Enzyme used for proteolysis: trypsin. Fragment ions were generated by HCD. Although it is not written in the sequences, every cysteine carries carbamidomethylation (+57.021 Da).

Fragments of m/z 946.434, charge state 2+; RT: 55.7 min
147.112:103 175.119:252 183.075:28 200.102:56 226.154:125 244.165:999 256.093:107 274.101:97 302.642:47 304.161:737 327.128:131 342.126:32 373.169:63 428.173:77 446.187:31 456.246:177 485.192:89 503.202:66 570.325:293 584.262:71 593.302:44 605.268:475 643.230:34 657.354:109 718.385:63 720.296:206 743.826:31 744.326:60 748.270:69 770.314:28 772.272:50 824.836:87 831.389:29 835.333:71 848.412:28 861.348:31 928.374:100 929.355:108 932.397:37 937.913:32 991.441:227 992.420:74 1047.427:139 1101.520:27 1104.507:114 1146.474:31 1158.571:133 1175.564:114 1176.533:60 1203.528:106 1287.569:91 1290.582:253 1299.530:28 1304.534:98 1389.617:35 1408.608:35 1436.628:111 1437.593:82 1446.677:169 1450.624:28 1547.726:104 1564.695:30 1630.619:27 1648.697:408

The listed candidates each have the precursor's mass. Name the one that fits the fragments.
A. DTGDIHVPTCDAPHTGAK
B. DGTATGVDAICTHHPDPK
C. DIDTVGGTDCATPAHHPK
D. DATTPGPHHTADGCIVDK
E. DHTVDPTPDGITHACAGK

Answer: B

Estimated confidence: very high
Fragment ions: y1 at 147.112, y2-H2O at 226.154, y2 at 244.165, b3-H2O at 256.093, b3 at 274.101, b4-H2O at 327.128, internal TGVD at 373.169, b5-H2O at 428.173, b5 at 446.187, y4 at 456.246, b6-H2O at 485.192, b6 at 503.202, b7-H2O at 584.262, y5 at 593.302, p-NH3++ at 937.913, y8 at 991.441, y9 at 1104.507, y10 at 1175.564, y11 at 1290.582, b14 at 1436.628, y13 at 1446.677, y14 at 1547.726, b16 at 1648.697